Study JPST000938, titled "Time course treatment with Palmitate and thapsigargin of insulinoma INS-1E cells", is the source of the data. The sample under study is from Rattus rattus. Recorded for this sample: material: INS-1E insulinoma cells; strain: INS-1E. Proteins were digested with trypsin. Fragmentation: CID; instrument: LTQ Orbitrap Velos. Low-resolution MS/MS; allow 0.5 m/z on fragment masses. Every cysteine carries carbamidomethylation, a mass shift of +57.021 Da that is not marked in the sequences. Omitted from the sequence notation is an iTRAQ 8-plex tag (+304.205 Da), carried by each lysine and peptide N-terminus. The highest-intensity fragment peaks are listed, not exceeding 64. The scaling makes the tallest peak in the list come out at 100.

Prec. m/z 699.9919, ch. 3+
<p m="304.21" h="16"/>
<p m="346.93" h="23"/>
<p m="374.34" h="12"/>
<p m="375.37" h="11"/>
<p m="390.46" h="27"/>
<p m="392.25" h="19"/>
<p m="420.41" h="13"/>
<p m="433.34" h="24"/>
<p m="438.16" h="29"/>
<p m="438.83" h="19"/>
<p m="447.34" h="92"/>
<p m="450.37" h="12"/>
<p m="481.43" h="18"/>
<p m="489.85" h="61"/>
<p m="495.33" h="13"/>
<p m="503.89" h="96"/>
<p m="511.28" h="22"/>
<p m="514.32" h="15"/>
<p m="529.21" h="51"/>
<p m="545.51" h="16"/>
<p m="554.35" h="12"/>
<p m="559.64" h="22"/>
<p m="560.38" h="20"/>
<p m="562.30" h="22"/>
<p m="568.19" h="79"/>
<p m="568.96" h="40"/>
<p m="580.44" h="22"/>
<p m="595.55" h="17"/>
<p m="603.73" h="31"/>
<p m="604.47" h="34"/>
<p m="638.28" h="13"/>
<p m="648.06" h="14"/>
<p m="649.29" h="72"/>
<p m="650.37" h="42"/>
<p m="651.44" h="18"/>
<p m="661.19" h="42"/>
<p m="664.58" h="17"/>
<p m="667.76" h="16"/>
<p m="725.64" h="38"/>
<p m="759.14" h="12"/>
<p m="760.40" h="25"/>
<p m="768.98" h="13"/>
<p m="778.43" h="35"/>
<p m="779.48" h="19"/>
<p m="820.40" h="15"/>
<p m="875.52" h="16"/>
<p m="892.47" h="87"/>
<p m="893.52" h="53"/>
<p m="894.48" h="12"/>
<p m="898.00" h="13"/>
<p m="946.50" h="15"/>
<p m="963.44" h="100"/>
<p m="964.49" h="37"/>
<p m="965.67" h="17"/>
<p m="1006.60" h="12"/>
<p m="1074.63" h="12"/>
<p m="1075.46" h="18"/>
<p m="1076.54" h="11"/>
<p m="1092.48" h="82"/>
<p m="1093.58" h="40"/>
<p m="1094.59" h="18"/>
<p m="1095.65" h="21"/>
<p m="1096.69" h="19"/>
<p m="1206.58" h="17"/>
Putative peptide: SHYSNIEANESEEER
Confidence: 99%
Modified residues: only the fixed ones
Elemental formula: C79[13C]7H132N25[15N]O35
Backbone bonds with an ion: 11 of 14
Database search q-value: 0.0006
Neutral mass: 2096.954 Da
Order not shown by the fragments: H2-Y3, N5-I6, E14-R15
Assigned peaks:
mz,ion
304.21,y2
433.34,y3
562.30,y4
649.29,y5
778.43,y6
892.47,y7
963.44,y8
1092.48,y9
392.25,b1
346.93,b3^2
390.46,b4^2
1006.60,b6
503.89,b6^2
568.19,b7^2
1206.58,b8
661.19,b9^2
725.64,b10^2
768.98,b11^2
898.00,b13^2
1075.46,y9-NH3
511.28,b2-H2O
875.52,b5-H2O
603.73,b8^2 or y10^2
964.49,y8 M+1
1076.54,y9-NH3 M+1
1093.58,y9 M+1